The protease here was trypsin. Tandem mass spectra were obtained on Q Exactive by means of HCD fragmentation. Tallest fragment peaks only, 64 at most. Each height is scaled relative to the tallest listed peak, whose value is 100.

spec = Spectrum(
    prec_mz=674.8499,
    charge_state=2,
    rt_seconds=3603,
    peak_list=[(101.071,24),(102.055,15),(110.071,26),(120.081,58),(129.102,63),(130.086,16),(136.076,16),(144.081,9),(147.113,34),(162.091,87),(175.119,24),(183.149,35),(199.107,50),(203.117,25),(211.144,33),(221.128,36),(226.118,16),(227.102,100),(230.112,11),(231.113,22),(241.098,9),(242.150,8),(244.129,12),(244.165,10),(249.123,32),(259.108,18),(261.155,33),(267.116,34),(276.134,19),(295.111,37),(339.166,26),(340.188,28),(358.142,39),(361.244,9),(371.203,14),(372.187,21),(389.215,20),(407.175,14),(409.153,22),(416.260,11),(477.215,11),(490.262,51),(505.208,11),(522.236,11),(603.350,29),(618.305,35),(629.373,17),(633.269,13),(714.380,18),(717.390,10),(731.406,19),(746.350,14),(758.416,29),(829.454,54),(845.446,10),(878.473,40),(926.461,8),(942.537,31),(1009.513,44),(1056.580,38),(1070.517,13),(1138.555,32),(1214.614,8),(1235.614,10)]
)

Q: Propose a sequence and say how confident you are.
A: LPEMFQLTQNK (confidence 0.99)

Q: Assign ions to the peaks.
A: imm. Q at 101.071, imm. E at 102.055, imm. F at 120.081, y(1)-18 at 129.102, y(1)-17 at 130.086, y(1) at 147.113, a(2) at 183.149, b(2) at 211.144, y(2)-17 at 244.129, y(2) at 261.155, b(3) at 340.188, internal PEM at 358.142, y(3)-18 at 371.203, y(3)-17 at 372.187, y(3) at 389.215, internal MFQ at 407.175, y(4) at 490.262, internal PEMF at 505.208, y(5) at 603.350, internal PEMFQ at 633.269, y(6)-17 at 714.380, y(6) at 731.406, b(6) at 746.350, y(7) at 878.473, y(8) at 1009.513, y(9) at 1138.555, y(10) at 1235.614

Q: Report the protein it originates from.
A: RNA helicase (fs(1)Yb, A0A075BHV8), residues 557 to 567 (other genes whose proteins hold it: 1).